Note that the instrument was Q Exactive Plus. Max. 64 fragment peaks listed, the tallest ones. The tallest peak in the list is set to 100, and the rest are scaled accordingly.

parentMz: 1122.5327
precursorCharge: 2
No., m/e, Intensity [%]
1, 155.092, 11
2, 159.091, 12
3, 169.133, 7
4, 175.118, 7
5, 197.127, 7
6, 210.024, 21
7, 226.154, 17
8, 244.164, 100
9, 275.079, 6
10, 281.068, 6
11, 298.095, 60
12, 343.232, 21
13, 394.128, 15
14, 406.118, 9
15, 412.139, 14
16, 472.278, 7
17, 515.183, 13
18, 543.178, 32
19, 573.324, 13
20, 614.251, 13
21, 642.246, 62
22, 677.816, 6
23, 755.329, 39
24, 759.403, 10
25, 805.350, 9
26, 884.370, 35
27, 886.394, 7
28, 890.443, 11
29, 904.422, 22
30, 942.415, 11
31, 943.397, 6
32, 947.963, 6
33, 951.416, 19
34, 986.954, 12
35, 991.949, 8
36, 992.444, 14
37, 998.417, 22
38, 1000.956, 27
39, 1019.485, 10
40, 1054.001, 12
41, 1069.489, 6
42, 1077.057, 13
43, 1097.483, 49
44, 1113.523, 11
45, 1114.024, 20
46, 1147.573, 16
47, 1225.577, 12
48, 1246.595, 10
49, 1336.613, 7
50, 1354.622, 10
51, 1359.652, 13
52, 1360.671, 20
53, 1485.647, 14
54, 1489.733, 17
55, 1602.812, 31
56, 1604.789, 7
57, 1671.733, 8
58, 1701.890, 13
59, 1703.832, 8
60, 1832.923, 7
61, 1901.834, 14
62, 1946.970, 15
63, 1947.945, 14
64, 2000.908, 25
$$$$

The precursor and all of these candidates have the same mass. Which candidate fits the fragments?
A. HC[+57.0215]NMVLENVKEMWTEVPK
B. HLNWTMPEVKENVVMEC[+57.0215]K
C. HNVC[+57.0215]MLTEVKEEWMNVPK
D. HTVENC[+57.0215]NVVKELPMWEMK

A
Count of matched b and y ions: 31 for A, 1 for B, 11 for C and 1 for D.

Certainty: 0.99
Peak annotations:
y2 244.164
b5 642.246
b2 298.095
b9 1097.483
b6 755.329
b7 884.370
b4 543.178
y13 1602.812
b16^2 1000.956
b16 2000.908
b8 998.417
y3 343.232
prec-NH3^2 1114.024
b15^2 951.416
y2-H2O 226.154
y12 1489.733
y9 1147.573
y16 1946.970
b3-H2O 394.128
b15 1901.834
b16-NH3^2 992.444
y16+i 1947.945
b3 412.139
b12 1485.647
a5 614.251
a4 515.183
y14 1701.890
y5 573.324
Imm-W 159.091
y17^2 1054.001
b10 1225.577
b15-H2O^2 942.415
y7 890.443
prec-H2O^2 1113.523
b11 1354.622
y8 1019.485
y6 759.403
internal C[+57.0215]NM 406.118
b16-H2O^2 991.949
b13 1671.733
b11-H2O 1336.613
internal VP 197.127
y4 472.278
internal VP-CO 169.133
y15 1832.923
b11^2 677.816
internal C[+57.0215]N 275.079
a9 1069.489